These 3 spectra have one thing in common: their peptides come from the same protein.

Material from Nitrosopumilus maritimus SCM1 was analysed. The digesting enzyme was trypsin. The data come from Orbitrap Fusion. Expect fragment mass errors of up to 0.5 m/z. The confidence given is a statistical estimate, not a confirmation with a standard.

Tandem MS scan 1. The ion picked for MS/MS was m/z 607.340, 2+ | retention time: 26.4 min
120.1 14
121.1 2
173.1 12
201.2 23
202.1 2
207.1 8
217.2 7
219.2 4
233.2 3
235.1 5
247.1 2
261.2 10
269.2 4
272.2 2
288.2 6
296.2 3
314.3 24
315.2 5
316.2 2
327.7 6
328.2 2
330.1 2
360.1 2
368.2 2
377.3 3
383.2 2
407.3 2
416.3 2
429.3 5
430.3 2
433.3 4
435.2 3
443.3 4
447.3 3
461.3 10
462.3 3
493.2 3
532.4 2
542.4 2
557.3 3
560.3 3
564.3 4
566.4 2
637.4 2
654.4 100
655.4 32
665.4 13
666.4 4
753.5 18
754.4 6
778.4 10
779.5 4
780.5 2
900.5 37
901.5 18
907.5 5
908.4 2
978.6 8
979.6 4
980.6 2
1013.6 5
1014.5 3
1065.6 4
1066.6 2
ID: SLIFVPGNNPR
Chance of being right: 0.99
Peaks accounted for: 120.1: Imm-F, 173.1: a2+, 201.2: b2+, 272.2: y2+, 296.2: b3-H2O+, 314.3: b3+, 327.7: y6++, 368.2: y3-H2O+, 377.3: y7++, 433.3: a4+, 443.3: b4-H2O+, 461.3: b4+, 462.3: b4+ iso1, 532.4: a5+, 542.4: b5-H2O+, 557.3: y5+, 560.3: b5+, 637.4: y6-NH3+, 654.4: y6+, 655.4: y6+ iso1, 753.5: y7+, 754.4: y7+ iso1, 900.5: y8+, 901.5: y8+ iso1, 1013.6: y9+, 1014.5: y9+ iso1

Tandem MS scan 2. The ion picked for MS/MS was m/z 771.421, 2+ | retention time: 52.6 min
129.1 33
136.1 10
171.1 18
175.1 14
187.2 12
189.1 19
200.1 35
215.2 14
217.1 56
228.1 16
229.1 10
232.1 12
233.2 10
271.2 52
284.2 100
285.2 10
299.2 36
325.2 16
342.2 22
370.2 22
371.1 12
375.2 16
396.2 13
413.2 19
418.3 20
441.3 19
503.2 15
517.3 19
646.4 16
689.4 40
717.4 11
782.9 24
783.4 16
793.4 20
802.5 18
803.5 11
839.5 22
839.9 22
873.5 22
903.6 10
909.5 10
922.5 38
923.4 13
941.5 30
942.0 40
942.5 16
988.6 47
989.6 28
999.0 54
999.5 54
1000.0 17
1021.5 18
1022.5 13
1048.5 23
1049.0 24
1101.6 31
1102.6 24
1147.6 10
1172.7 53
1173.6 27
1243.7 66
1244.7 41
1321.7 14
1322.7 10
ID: AAGVAAIDAIWQDLK
Chance of being right: 0.99
Peaks accounted for: 129.1: y1-H2O+, 200.1: b3+, 271.2: a4+, 299.2: b4+, 342.2: a5+, 370.2: b5+, 375.2: y3+, 413.2: a6+, 441.3: b6+, 503.2: y4+, 689.4: y5+, 802.5: y6+, 803.5: y6+ iso1, 873.5: y7+, 988.6: y8+, 989.6: y8+ iso1, 1101.6: y9+, 1102.6: y9+ iso1, 1172.7: y10+, 1173.6: y10+ iso1, 1243.7: y11+, 1244.7: y11+ iso1

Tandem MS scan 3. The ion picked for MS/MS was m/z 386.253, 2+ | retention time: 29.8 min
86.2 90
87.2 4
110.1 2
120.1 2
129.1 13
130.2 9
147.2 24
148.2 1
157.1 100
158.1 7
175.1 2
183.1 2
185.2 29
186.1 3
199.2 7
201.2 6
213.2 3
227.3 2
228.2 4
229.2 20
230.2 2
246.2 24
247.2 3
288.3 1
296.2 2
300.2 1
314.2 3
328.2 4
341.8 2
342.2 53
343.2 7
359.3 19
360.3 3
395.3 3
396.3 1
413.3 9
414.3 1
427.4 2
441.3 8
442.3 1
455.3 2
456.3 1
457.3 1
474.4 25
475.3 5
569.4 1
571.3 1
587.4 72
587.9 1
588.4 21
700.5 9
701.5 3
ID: ALLDLVK
Chance of being right: 0.99
Peaks accounted for: 86.2: Imm-L/I, 129.1: y1-H2O+, 147.2: y1+, 157.1: a2+, 185.2: b2+, 228.2: y2-H2O+, 229.2: y2-NH3+, 246.2: y2+, 341.8: y6-H2O++, 359.3: y3+, 360.3: y3+ iso1, 395.3: b4-H2O+, 413.3: b4+, 414.3: b4+ iso1, 474.4: y4+, 475.3: y4+ iso1, 587.4: y5+, 700.5: y6+, 701.5: y6+ iso1

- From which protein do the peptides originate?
  Citryl-CoA lyase (Nmar_1621, A9A639).

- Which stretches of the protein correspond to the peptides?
  SLIFVPGNNPR (7-17), AAGVAAIDAIWQDLK (184-198), ALLDLVK (278-284).

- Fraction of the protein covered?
  33 of 284 residues covered (12%).